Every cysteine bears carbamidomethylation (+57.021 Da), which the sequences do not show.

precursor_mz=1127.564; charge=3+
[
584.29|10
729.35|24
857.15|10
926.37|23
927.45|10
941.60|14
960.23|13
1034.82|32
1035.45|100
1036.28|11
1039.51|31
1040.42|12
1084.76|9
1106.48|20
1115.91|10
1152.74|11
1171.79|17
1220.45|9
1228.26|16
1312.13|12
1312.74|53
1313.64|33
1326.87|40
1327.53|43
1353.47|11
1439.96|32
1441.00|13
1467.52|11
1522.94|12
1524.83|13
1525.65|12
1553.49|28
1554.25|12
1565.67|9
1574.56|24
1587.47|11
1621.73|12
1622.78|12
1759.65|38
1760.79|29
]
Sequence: FKPENIPDTGNVPLVGDM(ox)SSNILSEVYDVSK (prob. 0.99)
Chemical formula: C148H234N36O52S
Theoretical neutral mass: 3379.6494 Da
Matched intensity: 81%
Bond coverage: 15 of 30
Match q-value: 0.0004
Source protein: Phosphoserine aminotransferase (serC, A0A1F2PKG2)
Residues: 158-188
Organism: Acetobacterium wieringae
Measured neutral mass: 3379.670 Da
Explained peaks:
1035.45 y19++
1312.74 b12
1327.53 b25-H2O++ or b25-NH3++
1326.87 y25++
1759.65 y16
1313.64 b12 isotope
1439.96 y27++
1039.51 y9
1760.79 y16 isotope
1553.49 y29++
1574.56 b29++
729.35 b6
926.37 y8
1106.48 b21-NH3++ or b21-H2O++
1171.79 b22++
1228.26 b23++
941.60 b8
1524.83 b28++
1622.78 b15 isotope
1522.94 b14
1040.42 y9 isotope
1621.73 b15
1353.47 y12
1467.52 b27++
1152.74 y10
927.45 y8 isotope
1084.76 y20++
1220.45 y23++

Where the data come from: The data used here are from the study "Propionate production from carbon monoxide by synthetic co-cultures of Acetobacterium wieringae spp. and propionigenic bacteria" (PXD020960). Species in the dataset: Acetobacterium wieringae and Anaerotignum neopropionicum DSM 3847. Sample conditions: strain: Acetobacterium wieringae strain JM + Anaerotignum neopropionicum DSM 3847; material: cell pellet; treatment: carbon monoxide with 20 mM acetate; medium: basal medium with 1 mM formate, 0.1 g/L yeast extract, 20 mM acetate, CO/N2/CO2 (50:30:20) headspace; time: day 15; extract: SDS lysate, in-gel trypsin digest; fraction: gel slice 2. Protease used: trypsin. Run on LTQ Orbitrap, fragmented with CID. Fragment m/z values are accurate only to about 0.5.